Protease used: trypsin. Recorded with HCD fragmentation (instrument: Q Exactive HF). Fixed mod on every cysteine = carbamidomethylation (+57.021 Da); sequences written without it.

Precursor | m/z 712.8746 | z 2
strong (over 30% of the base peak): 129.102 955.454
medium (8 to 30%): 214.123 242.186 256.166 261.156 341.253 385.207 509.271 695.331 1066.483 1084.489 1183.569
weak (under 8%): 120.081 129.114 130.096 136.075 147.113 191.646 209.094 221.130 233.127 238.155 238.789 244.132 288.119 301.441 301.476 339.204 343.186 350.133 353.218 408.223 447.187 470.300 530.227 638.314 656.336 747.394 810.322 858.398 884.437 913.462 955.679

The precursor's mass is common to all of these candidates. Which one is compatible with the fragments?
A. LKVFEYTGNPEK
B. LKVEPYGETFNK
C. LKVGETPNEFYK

Option: B; peptide: LKVEPYGETFNK.

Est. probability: 99%
Peak annotations: {"y1": 147.11, "y2": 261.16, "y3": 408.22, "y4": 509.27, "y5": 638.31, "y6": 695.33, "y7": 858.40, "y8": 955.45, "y9": 1084.49, "y10": 1183.57, "y11++": 656.34, "b2": 242.19, "b3": 341.25, "b4": 470.30, "y1-H2O": 129.10, "y2-NH3": 244.13, "y9-H2O": 1066.48, "GET internal": 288.12, "YGE internal": 350.13, "EPYG internal": 447.19, "immonium F": 120.08, "immonium Y": 136.08}